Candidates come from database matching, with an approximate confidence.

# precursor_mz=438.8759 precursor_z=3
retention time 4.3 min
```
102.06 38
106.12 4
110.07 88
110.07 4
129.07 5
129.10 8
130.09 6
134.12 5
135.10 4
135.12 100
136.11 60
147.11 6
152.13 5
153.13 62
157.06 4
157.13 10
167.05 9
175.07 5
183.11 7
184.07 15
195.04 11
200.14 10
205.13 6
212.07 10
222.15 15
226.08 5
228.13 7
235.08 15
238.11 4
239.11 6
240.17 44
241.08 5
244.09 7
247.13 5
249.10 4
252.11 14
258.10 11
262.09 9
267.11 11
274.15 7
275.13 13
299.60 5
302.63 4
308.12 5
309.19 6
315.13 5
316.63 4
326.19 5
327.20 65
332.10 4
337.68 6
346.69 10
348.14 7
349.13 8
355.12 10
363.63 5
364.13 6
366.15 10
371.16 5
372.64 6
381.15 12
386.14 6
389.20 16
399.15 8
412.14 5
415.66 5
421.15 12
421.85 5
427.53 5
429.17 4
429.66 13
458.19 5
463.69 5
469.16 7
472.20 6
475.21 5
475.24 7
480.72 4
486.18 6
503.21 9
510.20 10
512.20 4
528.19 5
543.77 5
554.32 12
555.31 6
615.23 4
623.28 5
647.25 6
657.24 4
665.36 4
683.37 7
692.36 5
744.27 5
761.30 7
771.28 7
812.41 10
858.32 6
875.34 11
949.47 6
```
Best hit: NNHHEENISSK[Label:13C(6)], 99%
Modifications: a heavy SILAC label on K11
Formula: C46[13C]6H81N19O21
Calculated mass: 1313.6056 Da
Error: +0.2 ppm
Explained intensity: 68%
Cleavages seen: 9 of 10
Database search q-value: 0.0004
Matched peaks: y1-H2O 135.12; immonium H 110.07; y3 327.20; y1 153.13; y1-NH3 136.11; y2 240.17; immonium E 102.06; y2-H2O 222.15; b4++ 252.11; b7-NH3++ 429.66; HH internal 275.13; y5 554.32; b6++ 381.15; HE internal 267.11; b7 875.34; HEEN internal 510.20; NI-CO internal 200.14; y7 812.41; b3 366.15; b2-NH3 212.07; b4 503.21; b3-NH3 349.13; b3-H2O 348.14; y6 683.37; NI internal 228.13; EN internal 244.09; b6 761.30; b7-NH3 858.32; y8 949.47; y3-H2O 309.19; b6-NH3++ 372.64; HE-CO internal 239.11; b4-NH3 486.18; EN-H2O internal 226.08; b5-NH3++ 308.12; HH-CO internal 247.13; b6-NH3 744.27; a4 475.21; y9++ 543.77; SS internal 175.07; b5-NH3 615.23; b5++ 316.63; HE-H2O internal 249.10; SS-H2O internal 157.06; y6-H2O 665.36; b7-H2O++ 429.17

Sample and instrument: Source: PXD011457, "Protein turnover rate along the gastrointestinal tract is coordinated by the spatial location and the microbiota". Source species: Mus musculus. Experimental condition: treatment: germ-free. The proteins underwent trypsin digestion. The fragmentation method was HCD.